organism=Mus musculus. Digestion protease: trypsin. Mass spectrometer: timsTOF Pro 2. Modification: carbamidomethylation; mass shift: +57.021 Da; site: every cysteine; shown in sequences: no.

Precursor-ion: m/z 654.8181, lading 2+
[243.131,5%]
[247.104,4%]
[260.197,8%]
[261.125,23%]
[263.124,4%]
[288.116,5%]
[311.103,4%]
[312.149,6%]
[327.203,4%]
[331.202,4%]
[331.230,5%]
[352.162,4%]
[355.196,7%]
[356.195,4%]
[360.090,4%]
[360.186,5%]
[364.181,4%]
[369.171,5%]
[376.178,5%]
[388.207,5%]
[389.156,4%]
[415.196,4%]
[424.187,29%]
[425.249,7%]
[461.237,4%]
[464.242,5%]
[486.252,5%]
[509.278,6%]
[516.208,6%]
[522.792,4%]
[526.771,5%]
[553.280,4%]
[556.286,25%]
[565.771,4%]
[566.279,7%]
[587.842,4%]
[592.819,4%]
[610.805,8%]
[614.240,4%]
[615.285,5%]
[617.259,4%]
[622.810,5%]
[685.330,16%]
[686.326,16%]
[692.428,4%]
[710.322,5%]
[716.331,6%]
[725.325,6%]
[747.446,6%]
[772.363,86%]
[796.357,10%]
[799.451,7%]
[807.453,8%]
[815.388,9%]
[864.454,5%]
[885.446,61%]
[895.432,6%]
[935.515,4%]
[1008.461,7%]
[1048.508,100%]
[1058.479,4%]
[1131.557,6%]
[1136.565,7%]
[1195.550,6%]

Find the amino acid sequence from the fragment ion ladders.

Precursor record: m/z 654.8181 | charge 2+ | neutral mass 1307.622 Da.

y series | from C-terminus | start H2O + H+ (19.018):
y ion 556.286: +537.268 = a gap (residues unknown)
y ion 685.330: +129.044 = E
y ion 772.363: +87.033 = S
y ion 885.446: +113.083 = L/I
y ion 1048.508: +163.062 = Y
y ion 1195.550: +147.042 = M(+15.99)
Final y -> MH+: 113.08 = L/I

b ions: N-terminus first, starting mass one proton (1.007):
b2 261.125: +260.118 = a gap (could be L/I + M(+15.99), or P + Y, in either order)
b3 424.187: +163.062 = Y

Result: LM[+15.9949]YLSE{537.268}, incomplete where a mass is shown. L stands for leucine or isoleucine, which have the same mass.

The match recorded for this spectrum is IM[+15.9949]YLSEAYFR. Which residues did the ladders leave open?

537.268 Da is AYFR, whose residues add up to 537.270.
Calculated mass 1307.622 Da; observed 1307.622 Da.

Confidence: almost certain, 99%
Interpreted peaks:
* 556.286 = y4
* 685.330 = y5
* 772.363 = y6
* 885.446 = y7
* 1048.508 = y8
* 1195.550 = y9
* 261.125 = b2
* 424.187 = b3
* 288.116 = SEA internal
* 311.103 = M[+15.9949]Y internal